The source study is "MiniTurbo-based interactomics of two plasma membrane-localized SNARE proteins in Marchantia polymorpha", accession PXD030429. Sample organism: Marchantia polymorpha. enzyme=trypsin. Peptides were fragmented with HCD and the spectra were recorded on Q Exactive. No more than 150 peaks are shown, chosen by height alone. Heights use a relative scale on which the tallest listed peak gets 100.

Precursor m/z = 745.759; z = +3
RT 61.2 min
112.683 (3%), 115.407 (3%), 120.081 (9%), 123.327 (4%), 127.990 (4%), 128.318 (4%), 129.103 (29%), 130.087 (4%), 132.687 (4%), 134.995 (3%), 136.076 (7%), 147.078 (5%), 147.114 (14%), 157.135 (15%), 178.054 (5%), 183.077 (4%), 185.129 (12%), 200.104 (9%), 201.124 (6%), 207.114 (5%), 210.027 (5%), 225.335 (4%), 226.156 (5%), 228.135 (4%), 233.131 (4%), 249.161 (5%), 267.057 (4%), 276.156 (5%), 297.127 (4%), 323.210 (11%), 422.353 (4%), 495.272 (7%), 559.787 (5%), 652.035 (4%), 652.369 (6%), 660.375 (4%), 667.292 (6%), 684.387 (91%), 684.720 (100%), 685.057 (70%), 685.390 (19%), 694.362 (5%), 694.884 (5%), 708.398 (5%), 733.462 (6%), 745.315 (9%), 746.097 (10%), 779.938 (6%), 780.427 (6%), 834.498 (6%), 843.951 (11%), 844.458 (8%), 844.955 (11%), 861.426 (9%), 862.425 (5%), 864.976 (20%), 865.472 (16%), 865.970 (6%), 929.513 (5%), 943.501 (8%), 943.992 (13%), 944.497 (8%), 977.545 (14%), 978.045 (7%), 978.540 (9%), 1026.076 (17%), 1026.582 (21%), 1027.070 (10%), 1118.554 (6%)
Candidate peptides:
* LAPPKPTLVTVEKEQSGALEK	0.90
PTMs: none
Monoisotopic mass: 2234.2522 Da
Share of listed intensity explained: 67%
Stretches of unproven order: L1-A2, P4-K5, P6-V11, E14-L19
Fragment matches: 129.103 -> y1-18; 130.087 -> y1-17; 147.114 -> y1; 157.135 -> a2; 185.129 -> b2; 276.156 -> y2; 323.210 -> int. PPK; 495.272 -> y9^2+; 559.787 -> y10^2+; 652.035 -> y18^3+; 652.369 -> y18^3+ isotope; 684.387 -> y19^3+; 684.720 -> y19^3+ isotope; 685.057 -> y19^3+ 2nd isotope; 685.390 -> y19^3+ 3rd isotope; 861.426 -> y8; 862.425 -> y8 isotope; 864.976 -> y16^2+; 865.472 -> y16^2+ isotope; 865.970 -> y16^2+ 2nd isotope; 977.545 -> y18^2+; 978.045 -> y18^2+ isotope; 978.540 -> y18^2+ 2nd isotope; 1026.076 -> y19^2+; 1026.582 -> y19^2+ isotope; 1118.554 -> y10